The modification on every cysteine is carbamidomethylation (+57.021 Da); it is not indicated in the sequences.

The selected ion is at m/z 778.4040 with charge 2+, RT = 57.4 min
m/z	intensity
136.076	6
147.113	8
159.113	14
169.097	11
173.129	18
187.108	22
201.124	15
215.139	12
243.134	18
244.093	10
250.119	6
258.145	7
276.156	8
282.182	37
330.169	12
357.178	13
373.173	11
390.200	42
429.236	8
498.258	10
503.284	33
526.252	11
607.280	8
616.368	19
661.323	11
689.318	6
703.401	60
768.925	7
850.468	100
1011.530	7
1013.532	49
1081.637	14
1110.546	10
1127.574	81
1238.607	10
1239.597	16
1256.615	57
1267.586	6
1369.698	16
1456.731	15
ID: VSLENYFSLLNEK
Est. probability: 0.99
Mods: none
Chemical formula: C71H110N16O23
Matched intensity: 91%
Cleavages seen: 12 of 12
From protein: Tetraspanin-6 (TSPAN6, O43657)
Residues: 44-56
Fragment assignments:
* 147.11 = y1 +K
* 276.16 = y2 +E
* 390.20 = y3 +N
* 503.28 = y4 +L
* 616.37 = y5 +L
* 703.40 = y6 +S
* 850.47 = y7 +F
* 1013.53 = y8 +Y
* 1127.57 = y9 +N
* 1256.62 = y10 +E
* 1369.70 = y11 +L
* 1456.73 = y12 +S
* 187.11 = b2 +VS
* 429.24 = b4 +LE
* 258.15 = y2-H2O
* 373.17 = y3-NH3
* 1110.55 = y9-NH3
* 1238.61 = y10-H2O
* 1239.60 = y10-NH3
* 169.10 = b2-H2O
* 282.18 = b3-H2O
* 526.25 = b5-NH3
* 689.32 = b6-NH3
* 159.11 = a2
* 173.13 = internal-SL-CO
* 201.12 = internal-SL
* 215.14 = internal-LE-CO
* 243.13 = internal-LE
* 244.09 = internal-EN
* 330.17 = internal-SLE
* 357.18 = internal-LEN
* 136.08 = imm(Y)

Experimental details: The sample originates from Homo sapiens. Flag immunoprecipitation-mass spectrometry was used to find proteins that interact with CDK4, seeking deubiquitinases that control CDK4 stability. HEK-293T cells were transfected with Flag-tagged CDK4 or an empty Flag vector and the anti-Flag pull-downs were compared. Experimental condition: strain: HEK-293T; material: cells; genotype: Flag empty vector; treatment: anti-Flag immunoprecipitation; time: 48 h after transfection; extract: Flag M2-agarose pull-down, SDS-PAGE. Digested with trypsin. Spectra were acquired by HCD fragmentation; the instrument was Orbitrap Fusion Lumos.